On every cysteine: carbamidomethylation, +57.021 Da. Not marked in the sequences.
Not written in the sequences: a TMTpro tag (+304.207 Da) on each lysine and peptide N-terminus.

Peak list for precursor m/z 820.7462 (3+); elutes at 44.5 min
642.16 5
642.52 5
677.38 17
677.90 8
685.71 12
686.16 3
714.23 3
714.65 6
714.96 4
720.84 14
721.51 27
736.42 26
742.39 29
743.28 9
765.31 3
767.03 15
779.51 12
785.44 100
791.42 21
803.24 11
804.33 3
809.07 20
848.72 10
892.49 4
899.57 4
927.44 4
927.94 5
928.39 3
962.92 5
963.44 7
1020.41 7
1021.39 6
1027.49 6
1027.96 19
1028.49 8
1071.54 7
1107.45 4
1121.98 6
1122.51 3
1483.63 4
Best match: KTDEAEASPSASAAESTEA
Estimated confidence: very high
Competing matches: none
Calculated mass: 2459.2161 Da
Precursor mass error: +0.3 ppm
Protein match: Small ribosomal subunit protein bS16 (rpsP, A0A291QH74)
Taxon: Streptomyces formicae
Stretches of unproven order: K1-E6, P9-A11, S12-A13, S16-A19
Interpreted peaks:
642.16 → b6^2
677.38 → b7^2
720.84 → b8^2
765.31 → y8
848.72 → b11^2
927.44 → b13^2
962.92 → b14^2
1020.41 → y11
1027.96 → b15^2
1107.45 → y12

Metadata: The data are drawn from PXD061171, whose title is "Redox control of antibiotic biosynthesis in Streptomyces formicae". organism=Streptomyces formicae. Digested with trypsin. Mass spectrometer Orbitrap Eclipse, fragmentation CID. Fragment masses are of low resolution, good to about 0.5 m/z.